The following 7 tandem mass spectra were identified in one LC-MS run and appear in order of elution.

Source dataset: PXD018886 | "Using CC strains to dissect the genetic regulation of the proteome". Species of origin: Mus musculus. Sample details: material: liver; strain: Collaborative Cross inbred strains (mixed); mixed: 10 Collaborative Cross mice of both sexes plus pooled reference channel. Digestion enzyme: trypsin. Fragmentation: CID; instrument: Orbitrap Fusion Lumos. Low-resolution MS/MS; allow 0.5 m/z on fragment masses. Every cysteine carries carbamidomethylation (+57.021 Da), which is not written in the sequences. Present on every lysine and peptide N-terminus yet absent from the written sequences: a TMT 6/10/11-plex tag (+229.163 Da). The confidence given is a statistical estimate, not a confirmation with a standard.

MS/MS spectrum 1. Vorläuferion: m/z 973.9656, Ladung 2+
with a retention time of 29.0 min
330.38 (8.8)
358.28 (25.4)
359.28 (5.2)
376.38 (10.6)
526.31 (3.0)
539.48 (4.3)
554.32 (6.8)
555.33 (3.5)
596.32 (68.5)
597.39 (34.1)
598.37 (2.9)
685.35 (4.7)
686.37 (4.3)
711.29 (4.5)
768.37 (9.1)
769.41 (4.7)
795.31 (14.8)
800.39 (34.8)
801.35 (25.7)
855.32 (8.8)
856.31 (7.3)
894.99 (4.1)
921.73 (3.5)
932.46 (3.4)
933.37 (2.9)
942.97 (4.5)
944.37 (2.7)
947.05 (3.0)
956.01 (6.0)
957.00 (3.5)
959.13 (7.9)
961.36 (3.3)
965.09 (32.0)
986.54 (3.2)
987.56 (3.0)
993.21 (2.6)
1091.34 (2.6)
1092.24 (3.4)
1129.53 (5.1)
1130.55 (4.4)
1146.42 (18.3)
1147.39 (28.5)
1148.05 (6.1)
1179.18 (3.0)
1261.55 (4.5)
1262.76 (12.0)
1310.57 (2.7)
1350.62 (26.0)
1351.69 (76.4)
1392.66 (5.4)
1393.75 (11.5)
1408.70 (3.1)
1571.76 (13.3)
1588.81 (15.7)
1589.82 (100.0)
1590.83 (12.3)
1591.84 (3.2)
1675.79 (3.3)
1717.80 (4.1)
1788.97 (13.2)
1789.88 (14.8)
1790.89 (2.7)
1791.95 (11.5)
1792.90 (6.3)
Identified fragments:
- 376.38: y1 +K
- 539.48: y2 +Y
- 596.32: y3 +G
- 711.29: y4 +D
- 768.37: y5 +G
- 855.32: y6 +S
- 986.54: y7 +M
- 1146.42: y8 +C
- 1261.55: y9 +D
- 1392.66: y10 +M
- 1588.81: y12 +PV
- 795.31: y12^2
- 358.28: b1 +Q
- 554.32: b3 +PV
- 685.35: b4 +M
- 800.39: b5 +D
- 1091.34: b7 +CM
- 1350.62: b10 +SGD
- 1129.53: y8-17
- 1571.76: y12-17
- 330.38: a1
- 526.31: a3
- 932.46: a6
- 597.39: y3 isotope
- 769.41: y5 isotope
- 1130.55: y8-17 isotope
Match: QPVMDCMSGDGYK selected as M+1 (good) / Q(+0.98)PVMDCMSGDGYK (speculative)
The extra dalton could be deamidation or an isotope peak.
Calculated mass: 1944.9149 Da; Matched intensity: 44%; Organism: Mus musculus; Order taken from the database: P2-V3

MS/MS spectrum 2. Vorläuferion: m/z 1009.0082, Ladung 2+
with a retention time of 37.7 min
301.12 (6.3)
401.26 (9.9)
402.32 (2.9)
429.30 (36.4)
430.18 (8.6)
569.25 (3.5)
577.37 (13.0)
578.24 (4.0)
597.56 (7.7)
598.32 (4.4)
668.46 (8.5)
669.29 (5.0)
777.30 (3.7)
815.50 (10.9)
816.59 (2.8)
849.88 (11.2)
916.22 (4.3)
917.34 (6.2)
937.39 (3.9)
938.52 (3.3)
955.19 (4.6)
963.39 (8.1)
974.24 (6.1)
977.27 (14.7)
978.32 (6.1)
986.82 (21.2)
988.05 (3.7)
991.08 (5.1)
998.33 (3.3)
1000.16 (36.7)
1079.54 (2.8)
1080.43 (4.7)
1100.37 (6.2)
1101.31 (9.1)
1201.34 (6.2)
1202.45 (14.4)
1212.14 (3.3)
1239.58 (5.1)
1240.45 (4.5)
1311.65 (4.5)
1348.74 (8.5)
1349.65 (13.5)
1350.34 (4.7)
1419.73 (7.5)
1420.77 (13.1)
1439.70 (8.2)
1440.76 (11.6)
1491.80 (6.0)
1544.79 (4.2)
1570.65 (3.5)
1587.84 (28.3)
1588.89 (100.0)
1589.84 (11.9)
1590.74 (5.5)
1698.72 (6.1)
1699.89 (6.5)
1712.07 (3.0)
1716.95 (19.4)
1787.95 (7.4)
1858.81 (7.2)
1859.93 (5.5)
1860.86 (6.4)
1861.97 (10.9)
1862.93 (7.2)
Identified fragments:
- 577.37: y5
- 937.39: y8 +CAE
- 1348.74: y11 +FTY
- 1419.73: y12 +A
- 1587.84: y14 +PA
- 301.12: b1 +A
- 429.30: b2 +Q
- 597.56: b4 +PA
- 668.46: b5 +A
- 815.50: b6 +F
- 1079.54: b8 +TY
- 1239.58: b9 +C
- 1439.70: b11 +AE
- 401.26: a2
- 430.18: b2 isotope
- 578.24: y5 isotope
- 816.59: b6 isotope
- 1240.45: b9 isotope
Match: AQPAAFTYCAETSTLR selected as M+1 (firm)
Calculated mass: 2014.9985 Da; Matched intensity: 28%; Organism: Mus musculus; Order taken from the database: P3-A4, T7-Y8, A10-E11, T12-R16

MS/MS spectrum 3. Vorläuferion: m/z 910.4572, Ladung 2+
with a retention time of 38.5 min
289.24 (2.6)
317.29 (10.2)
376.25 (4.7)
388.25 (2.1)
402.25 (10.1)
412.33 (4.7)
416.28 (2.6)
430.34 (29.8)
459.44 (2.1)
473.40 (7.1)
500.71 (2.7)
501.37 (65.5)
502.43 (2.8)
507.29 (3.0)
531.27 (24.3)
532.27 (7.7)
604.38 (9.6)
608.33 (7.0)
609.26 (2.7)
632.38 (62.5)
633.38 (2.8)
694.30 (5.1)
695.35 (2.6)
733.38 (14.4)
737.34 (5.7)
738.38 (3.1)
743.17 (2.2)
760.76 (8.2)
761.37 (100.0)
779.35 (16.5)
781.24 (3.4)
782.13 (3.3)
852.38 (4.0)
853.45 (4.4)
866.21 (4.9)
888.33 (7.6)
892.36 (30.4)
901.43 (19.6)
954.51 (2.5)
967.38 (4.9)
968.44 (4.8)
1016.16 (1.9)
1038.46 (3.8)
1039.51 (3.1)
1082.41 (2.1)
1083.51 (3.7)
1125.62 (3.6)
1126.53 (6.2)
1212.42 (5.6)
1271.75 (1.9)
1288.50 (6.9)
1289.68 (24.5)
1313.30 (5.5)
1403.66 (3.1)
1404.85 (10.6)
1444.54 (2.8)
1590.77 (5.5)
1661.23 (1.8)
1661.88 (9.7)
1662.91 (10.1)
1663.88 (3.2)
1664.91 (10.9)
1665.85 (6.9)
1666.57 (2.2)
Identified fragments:
- 376.25: y1 +K
- 507.29: y2 +M
- 608.33: y3 +T
- 737.34: y4 +E
- 967.38: y6 +TE
- 1038.46: y7 +A
- 1125.62: y8 +S
- 1288.50: y9 +Y
- 1403.66: y10 +D
- 416.28: b1 +W
- 531.27: b2 +D
- 694.30: b3 +Y
- 781.24: b4 +S
- 852.38: b5 +A
- 1082.41: b7 +TE
- 388.25: a1
- 532.27: b2 isotope
- 609.26: y3 isotope
- 695.35: b3 isotope
- 738.38: y4 isotope
- 1039.51: y7 isotope
Match: WDYSATEETMK selected as M+1 (good)
Calculated mass: 1817.8911 Da; Matched intensity: 16%; Organism: Mus musculus; Order taken from the database: T6-E7

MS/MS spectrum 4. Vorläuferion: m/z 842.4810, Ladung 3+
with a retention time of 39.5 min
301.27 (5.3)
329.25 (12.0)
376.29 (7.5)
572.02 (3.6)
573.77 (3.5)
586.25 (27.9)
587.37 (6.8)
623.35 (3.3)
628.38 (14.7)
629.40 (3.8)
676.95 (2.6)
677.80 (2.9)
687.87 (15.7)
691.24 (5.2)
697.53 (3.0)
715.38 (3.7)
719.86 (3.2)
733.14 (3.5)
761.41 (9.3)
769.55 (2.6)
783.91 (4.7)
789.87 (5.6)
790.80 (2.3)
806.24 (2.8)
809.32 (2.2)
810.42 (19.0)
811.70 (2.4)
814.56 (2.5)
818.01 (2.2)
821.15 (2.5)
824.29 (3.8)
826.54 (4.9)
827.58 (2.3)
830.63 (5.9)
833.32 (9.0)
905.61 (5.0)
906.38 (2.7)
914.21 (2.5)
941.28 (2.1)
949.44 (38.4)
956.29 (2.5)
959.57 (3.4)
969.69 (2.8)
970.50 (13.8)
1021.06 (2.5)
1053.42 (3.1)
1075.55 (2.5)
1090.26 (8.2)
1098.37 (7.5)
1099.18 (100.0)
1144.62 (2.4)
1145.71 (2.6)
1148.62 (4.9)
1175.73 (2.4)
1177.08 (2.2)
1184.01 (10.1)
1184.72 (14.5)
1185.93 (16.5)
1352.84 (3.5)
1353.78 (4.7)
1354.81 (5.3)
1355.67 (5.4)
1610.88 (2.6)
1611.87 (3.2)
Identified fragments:
- 376.29: y1 +K
- 715.38: y4 +EPL
- 959.57: y6 +DE
- 1144.62: y8 +GQ
- 1354.81: y10 +PL
- 677.80: y10^2
- 914.21: y12^2 +N(+0.98)K
- 949.44: y13^2 +A
- 1099.18: y16^2 +PSD
- 329.25: b1 +V
- 628.38: b4 +PSD
- 814.56: b6 +AN(+0.98)
- 719.86: b10^2
- 783.91: b11^2 +Q
- 970.50: b14^2 +DEE
- 1075.55: b16^2 +PL
- 697.53: y4-18
- 826.54: y5-18
- 1090.26: y16-18^2
- 301.27: a1
- 586.25: b7^2 or y3
- 1355.67: y10 isotope
Match: VPSDAN(+0.98)KPLGQDEEPLK (good)
Calculated mass: 2524.3993 Da; Matched intensity: 56%; Organism: Mus musculus; Order taken from the database: P2-D4, P8-L9, D12-E13, P15-L16

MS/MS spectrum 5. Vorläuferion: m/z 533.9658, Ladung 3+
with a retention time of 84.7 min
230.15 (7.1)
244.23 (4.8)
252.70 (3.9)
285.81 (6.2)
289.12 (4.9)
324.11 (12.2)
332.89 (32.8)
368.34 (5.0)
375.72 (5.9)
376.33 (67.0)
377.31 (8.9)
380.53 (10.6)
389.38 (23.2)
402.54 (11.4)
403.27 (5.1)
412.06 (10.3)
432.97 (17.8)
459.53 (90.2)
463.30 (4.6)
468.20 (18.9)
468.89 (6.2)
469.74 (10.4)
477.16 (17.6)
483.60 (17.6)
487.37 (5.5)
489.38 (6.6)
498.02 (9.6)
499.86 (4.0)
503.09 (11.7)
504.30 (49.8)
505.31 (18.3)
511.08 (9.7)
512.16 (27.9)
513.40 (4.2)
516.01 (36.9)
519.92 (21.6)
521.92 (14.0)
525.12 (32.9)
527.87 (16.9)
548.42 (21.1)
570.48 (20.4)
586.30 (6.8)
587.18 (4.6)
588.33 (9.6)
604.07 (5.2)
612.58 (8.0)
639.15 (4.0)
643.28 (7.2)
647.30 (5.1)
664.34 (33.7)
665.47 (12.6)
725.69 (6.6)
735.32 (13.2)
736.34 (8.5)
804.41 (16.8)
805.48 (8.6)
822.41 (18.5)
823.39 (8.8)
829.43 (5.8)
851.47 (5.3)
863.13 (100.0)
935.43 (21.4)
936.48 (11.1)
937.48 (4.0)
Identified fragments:
- 376.33: y1 +K
- 504.30: y2 +Q
- 252.70: y2^2
- 664.34: y3 +C
- 332.89: y3^2
- 389.38: y4^2 +L
- 432.97: y5^2 +S
- 588.33: b3 +MNL
- 735.32: b4 +F
- 368.34: b4^2
- 822.41: b5 +S
- 935.43: b6 +L
- 468.20: b6^2
- 548.42: b7^2 +C
- 612.58: b8^2 +Q
- 487.37: y2-17
- 647.30: y3-17
- 804.41: b5-18
- 459.53: b6-18^2
- 527.87: prec-18^3
- 377.31: y1 isotope
- 505.31: y2 isotope
- 665.47: y3 isotope
- 805.48: b5-18 isotope
- 823.39: b5 isotope
- 936.48: b6 isotope
Match: MNLFSLCQK selected as M+1 (firm)
Calculated mass: 1597.8726 Da; Matched intensity: 53%; Organism: Mus musculus; Order taken from the database: M1-L3

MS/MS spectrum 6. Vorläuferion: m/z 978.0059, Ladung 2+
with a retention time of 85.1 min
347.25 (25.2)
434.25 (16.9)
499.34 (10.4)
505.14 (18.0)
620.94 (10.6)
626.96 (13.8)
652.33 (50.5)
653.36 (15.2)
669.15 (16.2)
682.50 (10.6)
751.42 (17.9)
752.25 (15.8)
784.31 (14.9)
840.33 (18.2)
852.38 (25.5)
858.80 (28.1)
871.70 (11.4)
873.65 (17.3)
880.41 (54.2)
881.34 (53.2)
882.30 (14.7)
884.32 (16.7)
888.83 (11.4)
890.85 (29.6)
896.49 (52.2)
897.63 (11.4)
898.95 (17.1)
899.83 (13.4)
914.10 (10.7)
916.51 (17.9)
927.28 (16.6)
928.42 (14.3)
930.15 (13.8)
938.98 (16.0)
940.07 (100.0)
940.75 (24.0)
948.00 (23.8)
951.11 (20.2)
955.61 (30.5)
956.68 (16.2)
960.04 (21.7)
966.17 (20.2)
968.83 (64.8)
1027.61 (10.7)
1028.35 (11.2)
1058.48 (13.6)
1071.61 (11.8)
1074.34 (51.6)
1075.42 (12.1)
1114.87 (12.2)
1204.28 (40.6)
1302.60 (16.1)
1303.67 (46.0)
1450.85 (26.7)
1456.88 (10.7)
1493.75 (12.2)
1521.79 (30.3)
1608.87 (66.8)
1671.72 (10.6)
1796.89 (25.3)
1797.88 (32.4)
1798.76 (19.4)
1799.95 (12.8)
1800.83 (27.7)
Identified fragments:
- 347.25: y3 +ATR
- 1204.28: y10
- 1303.67: y11 +V
- 1450.85: y12 +F
- 1521.79: y13 +A
- 434.25: b2 +GF
- 505.14: b3 +A
- 652.33: b4 +F
- 751.42: b5 +V
- 880.41: b6 +E
- 1027.61: b7 +F
- 1493.75: b11
- 1608.87: b12 +D
- 1058.48: y9-17
- 852.38: a6
- 968.83: prec-18^2
- 653.36: b4 isotope
Match: GFAFVEFSHLQ(+0.98)DATR (good) / GFAFVEFSHLQDATR selected as M+1 (speculative)
The extra dalton could be deamidation or an isotope peak.
Calculated mass: 1953.9788 Da; Matched intensity: 35%; Organism: Mus musculus; Order taken from the database: G1-F2, S8-Q11, A13-R15

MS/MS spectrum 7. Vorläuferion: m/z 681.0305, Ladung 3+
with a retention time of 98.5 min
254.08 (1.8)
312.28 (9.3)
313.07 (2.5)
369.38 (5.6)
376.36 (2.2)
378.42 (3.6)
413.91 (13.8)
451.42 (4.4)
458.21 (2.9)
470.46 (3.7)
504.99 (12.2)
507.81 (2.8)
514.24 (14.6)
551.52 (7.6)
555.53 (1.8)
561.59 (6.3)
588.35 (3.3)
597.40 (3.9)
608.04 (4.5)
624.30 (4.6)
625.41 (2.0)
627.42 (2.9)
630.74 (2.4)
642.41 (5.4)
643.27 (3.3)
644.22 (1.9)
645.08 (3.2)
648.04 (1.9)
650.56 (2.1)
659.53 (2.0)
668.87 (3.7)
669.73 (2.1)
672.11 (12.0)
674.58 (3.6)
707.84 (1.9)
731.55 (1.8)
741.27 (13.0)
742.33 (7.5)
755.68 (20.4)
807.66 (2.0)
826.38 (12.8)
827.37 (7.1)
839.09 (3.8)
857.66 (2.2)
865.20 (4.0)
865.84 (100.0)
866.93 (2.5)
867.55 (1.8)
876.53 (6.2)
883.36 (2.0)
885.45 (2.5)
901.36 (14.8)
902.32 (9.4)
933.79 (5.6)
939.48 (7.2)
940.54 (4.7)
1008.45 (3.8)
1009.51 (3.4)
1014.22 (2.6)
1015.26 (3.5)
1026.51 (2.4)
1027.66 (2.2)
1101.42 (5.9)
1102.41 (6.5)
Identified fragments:
- 312.28: y2 +HR
- 514.24: y4 +SD
- 627.42: y5 +L
- 741.27: y7 +GG
- 901.36: y8 +C
- 507.81: y9^2 +L
- 1101.42: y10 +S
- 458.21: b2 +DL
- 642.41: b4 +PS
- 826.38: b6 +IA
- 413.91: b6^2
- 939.48: b7 +I
- 1026.51: b8 +S
- 624.30: b4-18
- 504.99: b8-18^2
- 625.41: b4-18 isotope
- 742.33: y7 isotope
- 827.37: b6 isotope
- 902.32: y8 isotope
- 940.54: b7 isotope
Match: DLPSIAISLCGGLSDHR selected as M+1 (firm)
Calculated mass: 2039.0673 Da; Matched intensity: 37%; Organism: Mus musculus; Order taken from the database: D1-L2, P3-S4, I5-A6, S14-D15, H16-R17